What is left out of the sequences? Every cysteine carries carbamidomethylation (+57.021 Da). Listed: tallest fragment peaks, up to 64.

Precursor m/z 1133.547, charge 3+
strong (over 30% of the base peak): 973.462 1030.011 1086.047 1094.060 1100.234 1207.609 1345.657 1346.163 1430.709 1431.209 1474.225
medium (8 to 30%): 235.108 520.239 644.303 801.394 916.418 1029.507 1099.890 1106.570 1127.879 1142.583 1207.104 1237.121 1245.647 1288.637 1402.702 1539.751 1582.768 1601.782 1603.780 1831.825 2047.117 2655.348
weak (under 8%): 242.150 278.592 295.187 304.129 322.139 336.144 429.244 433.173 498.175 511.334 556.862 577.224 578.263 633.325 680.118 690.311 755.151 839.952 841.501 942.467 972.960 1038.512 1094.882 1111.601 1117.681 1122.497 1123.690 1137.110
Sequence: SFSESGIN(deam)YEIIIIDDGSPDGTRDVAEQLEK (75%); or SFSESGINYEIIIIDDGSPDGTRDVAEQLEK picked at isotope +1 (10%)
Either deamidation, or the instrument picked a heavier isotope.
Matched peaks under the best match: b2 235.11, internal-QL 242.15, b3-18 304.13, b3 322.14, b4-18 433.17, b6-18 577.22, b7-18 690.31, y15(2+) 801.39, y17(2+) 916.42, y18(2+) 972.96, y19(2+) 1029.51, y19(2+) M+1 1030.01, y20(2+) 1086.05, parent-17(3+) 1127.88, y21(2+) 1142.58, y22(2+) 1207.10, y22(2+) M+1 1207.61, y11 1245.65, y23(2+) 1288.64, y24(2+) 1346.16, y25(2+) 1402.70, y26(2+) 1431.21, y29(2+) 1582.77, y15 1601.78, y17 1831.83

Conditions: Material from Homo sapiens was analysed. Recorded for this sample: strain: A549; material: cells; treatment: TNF-alpha; extract: FLAG-TNF receptor complex pull-down, in-gel digestion; method: SILAC labelling; fraction: 7. Enzyme used for proteolysis: trypsin. Ion dissociation was performed by HCD.